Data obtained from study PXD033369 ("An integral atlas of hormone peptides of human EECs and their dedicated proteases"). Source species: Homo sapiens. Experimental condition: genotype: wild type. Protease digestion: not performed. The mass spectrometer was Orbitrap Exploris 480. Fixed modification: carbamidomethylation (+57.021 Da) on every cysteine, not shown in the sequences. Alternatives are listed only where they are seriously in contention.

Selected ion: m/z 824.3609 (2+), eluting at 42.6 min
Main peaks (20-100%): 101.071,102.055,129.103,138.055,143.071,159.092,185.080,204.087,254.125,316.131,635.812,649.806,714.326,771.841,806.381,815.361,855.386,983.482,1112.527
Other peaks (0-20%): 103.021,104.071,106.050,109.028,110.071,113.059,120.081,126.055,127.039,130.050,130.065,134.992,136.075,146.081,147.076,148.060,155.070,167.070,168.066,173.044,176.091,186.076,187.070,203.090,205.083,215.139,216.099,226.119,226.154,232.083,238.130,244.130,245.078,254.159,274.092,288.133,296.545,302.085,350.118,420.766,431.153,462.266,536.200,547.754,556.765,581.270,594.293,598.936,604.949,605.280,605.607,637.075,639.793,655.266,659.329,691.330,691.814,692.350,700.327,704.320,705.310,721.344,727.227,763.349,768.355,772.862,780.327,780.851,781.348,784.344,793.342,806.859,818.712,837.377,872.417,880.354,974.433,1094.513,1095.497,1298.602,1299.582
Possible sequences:
1. (-17.03)-QEEERLSKEWEDS - almost certain
Mods: cyclisation to pyroglutamate on the N-terminus
Elemental formula: C69H102N18O29
Protein's organism: Homo sapiens
Precursor neutral mass: 1646.707 Da
Residues whose order the peaks leave open: Q1-E2, E3-R5
Fragment annotation: immonium Q at 101.071, immonium E at 102.055, y1 at 106.050, immonium W at 159.092, y3 at 350.118, int. WED at 431.153, y4 at 536.200, b9-18^2+ at 547.754, b9^2+ at 556.765, b10^2+ at 649.806, b5 at 655.266, y11^2+ at 704.320, b11^2+ at 714.326, b6 at 768.355, b12^2+ at 771.841, y6 at 793.342, prec-18^2+ at 815.361, b7-18 at 837.377, b7 at 855.386, b8 at 983.482, b9-18 at 1094.513, b9-17 at 1095.497, b9 at 1112.527, b10 at 1298.602